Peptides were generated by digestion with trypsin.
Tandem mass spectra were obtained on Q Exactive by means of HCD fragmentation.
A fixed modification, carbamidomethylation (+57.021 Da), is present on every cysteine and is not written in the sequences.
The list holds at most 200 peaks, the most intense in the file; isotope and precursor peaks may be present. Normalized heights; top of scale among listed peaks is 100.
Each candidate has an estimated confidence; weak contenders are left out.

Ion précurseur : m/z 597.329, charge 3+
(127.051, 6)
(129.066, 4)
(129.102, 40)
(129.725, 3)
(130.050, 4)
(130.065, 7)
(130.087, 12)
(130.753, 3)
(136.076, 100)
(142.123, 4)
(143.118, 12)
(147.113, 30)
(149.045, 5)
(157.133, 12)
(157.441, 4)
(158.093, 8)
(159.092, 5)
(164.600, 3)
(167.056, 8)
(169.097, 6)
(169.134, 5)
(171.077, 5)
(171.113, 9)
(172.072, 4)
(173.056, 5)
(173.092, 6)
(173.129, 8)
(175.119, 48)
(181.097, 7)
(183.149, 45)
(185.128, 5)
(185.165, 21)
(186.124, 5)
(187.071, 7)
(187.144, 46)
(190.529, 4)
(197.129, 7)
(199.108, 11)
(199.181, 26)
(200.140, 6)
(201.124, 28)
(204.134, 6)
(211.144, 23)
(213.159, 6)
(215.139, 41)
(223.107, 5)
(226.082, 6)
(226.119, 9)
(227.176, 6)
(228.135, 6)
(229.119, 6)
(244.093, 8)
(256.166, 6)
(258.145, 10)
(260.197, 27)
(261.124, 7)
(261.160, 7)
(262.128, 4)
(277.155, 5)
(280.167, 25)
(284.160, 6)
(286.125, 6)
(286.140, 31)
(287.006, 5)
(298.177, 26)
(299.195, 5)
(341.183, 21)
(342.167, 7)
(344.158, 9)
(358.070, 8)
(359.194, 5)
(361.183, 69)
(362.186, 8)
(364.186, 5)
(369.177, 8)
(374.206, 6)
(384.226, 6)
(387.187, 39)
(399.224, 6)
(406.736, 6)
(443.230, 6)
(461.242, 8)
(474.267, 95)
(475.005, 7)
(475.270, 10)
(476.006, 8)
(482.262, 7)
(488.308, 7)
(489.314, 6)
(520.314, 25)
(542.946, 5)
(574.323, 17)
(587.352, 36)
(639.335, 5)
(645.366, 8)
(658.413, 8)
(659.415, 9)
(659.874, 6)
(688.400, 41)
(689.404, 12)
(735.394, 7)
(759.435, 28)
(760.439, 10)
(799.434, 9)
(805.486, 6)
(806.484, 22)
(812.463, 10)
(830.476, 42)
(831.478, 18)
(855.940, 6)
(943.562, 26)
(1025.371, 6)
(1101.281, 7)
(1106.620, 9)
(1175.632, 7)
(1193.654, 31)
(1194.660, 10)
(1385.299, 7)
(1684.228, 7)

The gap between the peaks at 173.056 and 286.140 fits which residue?
Here the gap is 113.084, a match for leucine or isoleucine (L/I) with its residue mass of 113.084.

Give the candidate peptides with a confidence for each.
GDLTPLSYLAATLIGER (confidence 0.99)

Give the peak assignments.
imm(Y) at 136.076, y4 at 474.267, y3 at 361.183, y1 at 175.119, internal-LT-CO at 187.144, internal-PL-CO at 183.149, y8 at 830.476, y6 at 688.400, internal-LT at 215.139, b4 at 387.187, y5 at 587.352, b3 at 286.140, y11 at 1193.654, y7 at 759.435, internal-LS at 201.124, internal-LI-CO at 199.181, internal-PLS at 298.177, y9 at 943.562, internal-PLS-H2O at 280.167, internal-PL at 211.144, y8 M+1 at 831.478, internal-PLSYL at 574.323, y6 M+1 at 689.404, internal-IG-CO at 143.118, internal-LA-CO at 157.133, internal-TP at 199.108, a3 at 258.145, y4 M+1 at 475.270, y7 M+1 at 760.439, y11 M+1 at 1194.660, y8-H2O at 812.463, y3-NH3 at 344.158, internal-IG at 171.113, y10 at 1106.620, b4-H2O at 369.177, internal-PLSY at 461.242, internal-LS-CO at 173.129, y1-NH3 at 158.093, y3 M+1 at 362.186, internal-LT-H2O at 197.129, y3²⁺ at 181.097, internal-GE at 187.071, y8-H2O²⁺ at 406.736, internal-LAA at 256.166, internal-LI at 227.176, internal-AT at 173.092, internal-DL at 229.119, internal-TPLS at 399.224, internal-LA at 185.128, internal-LSY at 364.186, internal-YL at 277.155, b2 at 173.056, a4 at 359.194

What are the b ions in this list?
b2, b3 and b4.

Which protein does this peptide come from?
tyrosine ammonia-lyase (VSAL_I2097, B6EI44), residues 148 to 164.

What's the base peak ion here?
m/z 136.076 = imm(Y); the immonium ion of tyrosine.

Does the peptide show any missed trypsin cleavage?
The peptide contains none.